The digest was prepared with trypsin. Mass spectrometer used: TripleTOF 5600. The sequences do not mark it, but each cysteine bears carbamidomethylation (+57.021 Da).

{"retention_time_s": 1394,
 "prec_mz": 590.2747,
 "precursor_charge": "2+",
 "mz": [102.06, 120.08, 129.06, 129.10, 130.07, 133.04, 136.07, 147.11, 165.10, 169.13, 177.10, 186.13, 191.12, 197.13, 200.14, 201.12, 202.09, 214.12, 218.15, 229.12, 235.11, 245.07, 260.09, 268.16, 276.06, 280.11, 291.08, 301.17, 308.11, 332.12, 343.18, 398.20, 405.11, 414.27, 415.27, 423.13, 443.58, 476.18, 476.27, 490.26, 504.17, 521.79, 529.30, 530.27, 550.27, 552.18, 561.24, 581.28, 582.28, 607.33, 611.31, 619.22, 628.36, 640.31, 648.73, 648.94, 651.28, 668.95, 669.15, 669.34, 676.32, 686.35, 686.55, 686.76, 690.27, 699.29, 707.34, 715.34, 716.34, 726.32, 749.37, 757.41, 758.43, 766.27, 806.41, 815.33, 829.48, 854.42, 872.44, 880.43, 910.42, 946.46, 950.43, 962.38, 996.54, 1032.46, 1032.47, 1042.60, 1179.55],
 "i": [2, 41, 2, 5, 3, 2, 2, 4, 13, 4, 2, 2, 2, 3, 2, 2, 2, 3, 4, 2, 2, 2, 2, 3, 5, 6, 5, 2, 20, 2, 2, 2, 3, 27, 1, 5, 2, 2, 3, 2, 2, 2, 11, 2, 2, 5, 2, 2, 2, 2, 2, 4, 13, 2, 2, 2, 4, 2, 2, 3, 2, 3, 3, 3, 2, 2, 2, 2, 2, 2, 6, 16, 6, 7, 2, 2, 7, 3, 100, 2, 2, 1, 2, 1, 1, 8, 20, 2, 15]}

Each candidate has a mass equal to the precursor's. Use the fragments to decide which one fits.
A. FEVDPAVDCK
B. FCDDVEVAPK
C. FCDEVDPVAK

C
Matched ions (b and y): 2 for A, 8 for B and 13 for C.

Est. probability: 99%
Interpreted peaks: [(102.06, "E immonium"), (120.08, "F immonium"), (133.04, "C(cam) immonium"), (147.11, "y_1"), (197.13, "internal PV"), (200.14, "y_2-H2O"), (201.12, "y_2-NH3"), (218.15, "y_2"), (276.06, "internal CD"), (280.11, "a_2"), (308.11, "b_2"), (405.11, "internal CDE"), (414.27, "y_4"), (423.13, "b_3"), (529.30, "y_5"), (552.18, "b_4"), (628.36, "y_6"), (757.41, "y_7"), (766.27, "b_6"), (854.42, "y_8-H2O"), (872.44, "y_8"), (962.38, "b_8"), (1032.47, "y_9")]